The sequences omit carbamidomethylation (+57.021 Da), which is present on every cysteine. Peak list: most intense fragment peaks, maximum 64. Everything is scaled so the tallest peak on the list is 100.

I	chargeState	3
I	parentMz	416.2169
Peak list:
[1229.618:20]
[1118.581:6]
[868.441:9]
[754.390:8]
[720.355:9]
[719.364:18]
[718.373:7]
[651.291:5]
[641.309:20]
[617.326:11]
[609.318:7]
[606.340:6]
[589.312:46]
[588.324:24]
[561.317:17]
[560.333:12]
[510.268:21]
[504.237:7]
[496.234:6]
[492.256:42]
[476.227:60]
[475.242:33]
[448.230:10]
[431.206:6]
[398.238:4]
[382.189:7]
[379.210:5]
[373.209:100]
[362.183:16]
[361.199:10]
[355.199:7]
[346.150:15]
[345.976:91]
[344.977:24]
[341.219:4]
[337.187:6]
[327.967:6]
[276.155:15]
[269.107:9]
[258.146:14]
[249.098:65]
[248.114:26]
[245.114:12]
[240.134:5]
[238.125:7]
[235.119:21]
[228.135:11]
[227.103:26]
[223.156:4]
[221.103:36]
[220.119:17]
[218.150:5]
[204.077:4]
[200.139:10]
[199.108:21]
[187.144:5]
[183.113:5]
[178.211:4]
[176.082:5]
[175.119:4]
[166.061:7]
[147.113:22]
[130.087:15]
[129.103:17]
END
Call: QHLNIMHPEK, 0.99
Molecular formula: C54H87N17O15S
Calculated mass: 1245.6288 Da
Precursor mass error: +0.0 ppm
Bond coverage: 8 of 9
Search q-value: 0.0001
Protein match: Putative rRNA methyltransferase (LOC113506023, A0A7E5WV27)
Measured neutral mass: 1245.629 Da
Order taken from the database: H2-L3
Peak annotations:
* 129.103 = y1-18
* 130.087 = y1-17
* 147.113 = y1
* 199.108 = int(PE-28)
* 200.139 = int(LN-28)
* 227.103 = int(PE)
* 228.135 = int(LN)
* 235.119 = int(HP)
* 238.125 = b4-18^2
* 248.114 = b2-18
* 249.098 = b2-17
* 258.146 = y2-18
* 269.107 = int(MH)
* 276.155 = y2
* 341.219 = int(LNI)
* 355.199 = y3-18
* 361.199 = b3-18
* 362.183 = b3-17
* 373.209 = y3
* 379.210 = b3
* 382.189 = int(IMH)
* 475.242 = b4-18
* 476.227 = b4-17
* 492.256 = y4-18
* 496.234 = int(NIMH)
* 510.268 = y4
* 588.324 = b5-18
* 589.312 = b5-17
* 606.340 = b5
* 641.309 = y5
* 719.364 = b6-18
* 720.355 = b6-17
* 754.390 = y6
* 868.441 = y7
* 1118.581 = y9

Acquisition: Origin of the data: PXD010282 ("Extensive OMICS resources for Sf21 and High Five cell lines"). Species in the dataset: Spodoptera frugiperda and Trichoplusia ni. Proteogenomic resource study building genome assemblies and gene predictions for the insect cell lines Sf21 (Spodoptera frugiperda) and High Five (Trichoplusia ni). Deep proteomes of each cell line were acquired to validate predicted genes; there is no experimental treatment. Sample details: strain: High Five; material: cells; extract: tryptic peptides, high pH reversed-phase prefractionated; method: MaxQuant Andromeda peak list, HCD FTMS. Cleaved with trypsin. Where isotope peaks gave a fragment's charge, it was converted to its singly charged m/z.